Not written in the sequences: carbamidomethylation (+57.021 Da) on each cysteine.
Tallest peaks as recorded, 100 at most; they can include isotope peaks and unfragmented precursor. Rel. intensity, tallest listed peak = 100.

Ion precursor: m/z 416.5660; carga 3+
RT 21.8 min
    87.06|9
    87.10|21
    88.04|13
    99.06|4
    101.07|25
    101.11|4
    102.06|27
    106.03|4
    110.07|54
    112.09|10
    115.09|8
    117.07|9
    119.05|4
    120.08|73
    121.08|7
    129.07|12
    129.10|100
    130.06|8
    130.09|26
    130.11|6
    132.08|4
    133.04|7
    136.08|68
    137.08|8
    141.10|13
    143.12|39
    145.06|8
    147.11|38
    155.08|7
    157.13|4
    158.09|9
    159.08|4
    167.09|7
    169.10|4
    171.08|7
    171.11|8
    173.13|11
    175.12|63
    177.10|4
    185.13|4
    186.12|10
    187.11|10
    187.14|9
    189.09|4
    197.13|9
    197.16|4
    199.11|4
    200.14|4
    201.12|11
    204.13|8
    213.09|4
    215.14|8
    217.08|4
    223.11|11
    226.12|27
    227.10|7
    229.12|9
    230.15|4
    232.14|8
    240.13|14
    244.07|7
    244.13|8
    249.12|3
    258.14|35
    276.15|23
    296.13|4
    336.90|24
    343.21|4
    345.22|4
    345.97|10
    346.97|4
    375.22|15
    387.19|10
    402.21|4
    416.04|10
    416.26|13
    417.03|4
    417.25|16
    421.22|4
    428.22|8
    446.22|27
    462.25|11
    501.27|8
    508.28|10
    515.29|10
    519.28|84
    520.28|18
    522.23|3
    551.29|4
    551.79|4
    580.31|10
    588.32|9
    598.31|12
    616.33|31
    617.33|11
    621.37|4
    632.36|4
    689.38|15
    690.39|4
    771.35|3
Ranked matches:
- KTSELGIGSVEK (prob. 0.99)
Molecular formula: C53H94N14O20
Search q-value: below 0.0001
Order taken from the database: K1-T2, S3-E4
Matched peaks: y1-18 (129.10) | y5 (519.28) | y1 (147.11) | y2-18 (258.14) | b6 (616.33) | internal GSV-18 (226.12) | imm. E (102.06) | b4 (446.22) | y1-17 (130.09) | y2 (276.15) | y5 iso1 (520.28) | y7 (689.38) | y3 (375.22) | b6-18 (598.31) | y4 (462.25) | b6 iso1 (617.33) | internal SELG (387.19) | internal GSV (244.13) | b4-18 (428.22) | y5-18 (501.27) | y1-18 iso1 (130.11) | y6 (632.36) | a1 (101.11) | b11^2+ iso1 (551.79) | b11^2+ (551.29) | b2 (230.15)

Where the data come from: The specimen is from Phaeodactylum tricornutum. Conditions of this sample: material: cells. enzyme=trypsin. For these measurements the instrument was Q Exactive Plus.